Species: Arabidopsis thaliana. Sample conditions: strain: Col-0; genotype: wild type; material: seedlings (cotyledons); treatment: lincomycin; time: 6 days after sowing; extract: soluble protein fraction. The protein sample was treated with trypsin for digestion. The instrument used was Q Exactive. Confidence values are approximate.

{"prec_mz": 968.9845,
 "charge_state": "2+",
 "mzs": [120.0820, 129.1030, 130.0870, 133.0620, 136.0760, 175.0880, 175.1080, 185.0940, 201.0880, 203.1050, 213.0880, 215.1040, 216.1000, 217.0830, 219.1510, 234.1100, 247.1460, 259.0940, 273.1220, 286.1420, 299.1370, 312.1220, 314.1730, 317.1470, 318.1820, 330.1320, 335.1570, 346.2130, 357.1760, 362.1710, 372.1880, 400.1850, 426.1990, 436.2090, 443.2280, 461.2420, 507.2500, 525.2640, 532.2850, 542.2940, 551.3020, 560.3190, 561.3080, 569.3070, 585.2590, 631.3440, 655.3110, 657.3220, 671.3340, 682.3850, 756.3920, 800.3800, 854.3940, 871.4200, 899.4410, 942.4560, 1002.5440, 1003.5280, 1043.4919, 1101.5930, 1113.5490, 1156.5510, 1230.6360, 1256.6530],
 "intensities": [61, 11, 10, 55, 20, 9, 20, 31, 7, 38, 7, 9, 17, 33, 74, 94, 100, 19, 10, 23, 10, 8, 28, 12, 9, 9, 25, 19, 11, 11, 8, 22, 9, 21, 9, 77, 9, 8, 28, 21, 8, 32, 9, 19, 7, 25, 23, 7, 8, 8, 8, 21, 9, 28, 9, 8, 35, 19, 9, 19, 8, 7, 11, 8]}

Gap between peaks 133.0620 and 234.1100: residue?
That is a gap of 101.0480, so it matches threonine (T) (residue mass 101.0477).

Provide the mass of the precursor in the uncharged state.
Mass (neutral) 1935.954 Da, computed as (m/z − 1.00728) × 2.

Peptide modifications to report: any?
Modifications to report: none.

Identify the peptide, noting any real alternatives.
1. FVVDVAGSNLVEEAATTTN: firm

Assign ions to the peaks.
y1 at 133.06 | y2 at 234.11 | y3 at 335.16 | y4 at 436.21 | y5 at 507.25 | b2 at 247.15 | b3 at 346.21 | b4 at 461.24 | b5 at 560.32 | b6 at 631.34 | b10 at 1002.54 | b11 at 1101.59 | b12 at 1230.64 | y2-H2O at 216.10 | y2-NH3 at 217.08 | y3-H2O at 317.15 | b4-H2O at 443.23 | b5-H2O at 542.29 | b9-H2O at 871.42 | a2 at 219.15 | internal TT-CO at 175.11 | internal TT-H2O at 185.09 | internal EA at 201.09 | internal TT at 203.11 | internal VD at 215.10 | internal EE at 259.09 | internal DVA at 286.14 | internal EEA-H2O at 312.12 | internal VVD at 314.17 | internal EEA at 330.13 | internal GSNL at 372.19 | immonium F at 120.08

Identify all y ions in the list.
y1, y2, y3, y4 and y5.

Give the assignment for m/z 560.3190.
m/z 560.3190 is assigned as b5, that is, the first 5 residues (FVVDV), charge 1+.